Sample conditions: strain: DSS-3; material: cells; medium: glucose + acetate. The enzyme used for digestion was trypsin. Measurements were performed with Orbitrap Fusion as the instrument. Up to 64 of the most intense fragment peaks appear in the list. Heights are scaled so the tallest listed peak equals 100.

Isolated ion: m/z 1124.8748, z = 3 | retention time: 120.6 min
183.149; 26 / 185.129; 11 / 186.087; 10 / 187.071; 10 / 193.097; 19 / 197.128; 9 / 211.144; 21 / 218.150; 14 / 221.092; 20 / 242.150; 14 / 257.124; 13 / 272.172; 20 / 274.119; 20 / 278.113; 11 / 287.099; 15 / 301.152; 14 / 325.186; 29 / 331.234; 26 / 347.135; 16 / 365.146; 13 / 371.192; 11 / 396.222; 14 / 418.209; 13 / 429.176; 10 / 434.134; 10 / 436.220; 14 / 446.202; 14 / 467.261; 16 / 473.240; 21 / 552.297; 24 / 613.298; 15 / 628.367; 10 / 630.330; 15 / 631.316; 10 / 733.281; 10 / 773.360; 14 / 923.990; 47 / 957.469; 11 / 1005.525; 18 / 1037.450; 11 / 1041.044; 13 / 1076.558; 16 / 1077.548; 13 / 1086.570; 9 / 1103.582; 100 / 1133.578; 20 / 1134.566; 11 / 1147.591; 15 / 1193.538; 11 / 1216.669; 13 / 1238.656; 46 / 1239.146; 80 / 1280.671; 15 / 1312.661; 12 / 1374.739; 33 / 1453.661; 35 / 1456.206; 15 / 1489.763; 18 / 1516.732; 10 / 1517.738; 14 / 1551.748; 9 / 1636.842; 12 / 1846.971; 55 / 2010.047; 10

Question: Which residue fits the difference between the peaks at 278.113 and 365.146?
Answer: The residue matching the gap of 87.033 is serine (S), residue mass 87.032.

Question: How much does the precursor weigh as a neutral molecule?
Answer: It is 3371.603 Da, since (m/z − 1.00728) × 3 gives that value.

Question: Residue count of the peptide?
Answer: 31 amino acid residues.

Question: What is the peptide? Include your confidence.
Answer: GYGSVGNDM(+15.99)PINAAYPLFDSAIPQREFDLAK
How sure: 99%

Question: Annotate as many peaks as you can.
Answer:
  183.149 int PI-CO
  185.129 int AI
  186.087 int NA
  193.097 a2
  211.144 int PI
  218.150 y2
  221.092 b2
  257.124 int NAA
  278.113 b3
  287.099 int GND
  301.152 int GSVG
  325.186 int PIN
  331.234 y3
  347.135 b4-H2O
  365.146 b4
  396.222 int PINA
  434.134 int GNDM(+15.99)
  446.202 b5-H2O
  467.261 int PINAA
  473.240 int PLFD
  552.297 y9²⁺
  733.281 b8-NH3
  773.360 int PQREFD
  923.990 y16²⁺
  1005.525 y17²⁺
  1041.044 y18²⁺
  1076.558 y19²⁺
  1086.570 y9-NH3
  1103.582 y9
  1133.578 y20²⁺
  1216.669 y10
  1238.656 y22²⁺
  1374.739 y12
  1489.763 y13
  1636.842 y14
  1846.971 y16
  2010.047 y17

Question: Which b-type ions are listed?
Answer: b2, b3 and b4.

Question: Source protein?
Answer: Peptide/nickel/opine uptake family ABC transporter, periplasmic substrate-binding protein (SPO2995, Q5LP55, Ruegeria pomeroyi), residues 356 to 386.

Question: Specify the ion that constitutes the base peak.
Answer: m/z 1103.582 is y9: the last 9 residues (PQREFDLAK), charge 1+.

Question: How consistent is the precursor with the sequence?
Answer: Error -3.2 ppm vs. calculated m/z 1124.8784.